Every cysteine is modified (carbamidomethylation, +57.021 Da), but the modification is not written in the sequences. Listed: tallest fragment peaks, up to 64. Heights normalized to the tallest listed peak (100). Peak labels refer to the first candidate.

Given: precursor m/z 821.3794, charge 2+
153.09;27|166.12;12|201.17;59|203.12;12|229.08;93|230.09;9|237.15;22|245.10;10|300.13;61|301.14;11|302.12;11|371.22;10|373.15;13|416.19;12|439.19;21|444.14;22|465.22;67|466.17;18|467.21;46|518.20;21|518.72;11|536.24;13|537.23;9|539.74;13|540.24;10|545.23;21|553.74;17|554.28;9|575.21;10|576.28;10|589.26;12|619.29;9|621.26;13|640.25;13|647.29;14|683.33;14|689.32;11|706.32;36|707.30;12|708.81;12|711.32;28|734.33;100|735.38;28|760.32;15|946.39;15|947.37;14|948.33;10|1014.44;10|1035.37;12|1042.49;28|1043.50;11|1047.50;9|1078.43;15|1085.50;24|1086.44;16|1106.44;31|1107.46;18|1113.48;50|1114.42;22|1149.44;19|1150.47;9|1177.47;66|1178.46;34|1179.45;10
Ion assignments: 166.12 y1; 237.15 y2; 465.22 y4; 536.24 y5; 1078.43 y11; 467.21 b5; 621.26 b7; 734.33 b8; 1035.37 b11; 1106.44 b12; 1177.47 b13; 245.10 a3; 439.19 a5; 518.20 y5-18 or b11^2; 589.26 y6-18 or b13^2; 466.17 y4+i; 735.38 b8+i; 1107.46 b12+i; 1178.46 b13+i
Best candidate: ANSGHPGLPM(+15.99)GAAPMAF
Assignment confidence: firm
Not ruled out: none
Mods: oxidation on M10; Calculated monoisotopic mass: 1640.7439 Da; Precursor error: +0.2 ppm; Bonds covered: 9 of 16; Observed mass: 1640.744 Da

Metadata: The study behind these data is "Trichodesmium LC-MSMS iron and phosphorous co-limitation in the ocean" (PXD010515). Organism(s): Trichodesmium erythraeum IMS101. Sample details: strain: IMS101. The proteins were cleaved with trypsin. Data were collected on Orbitrap Fusion. Fragment tolerance: 0.5 m/z.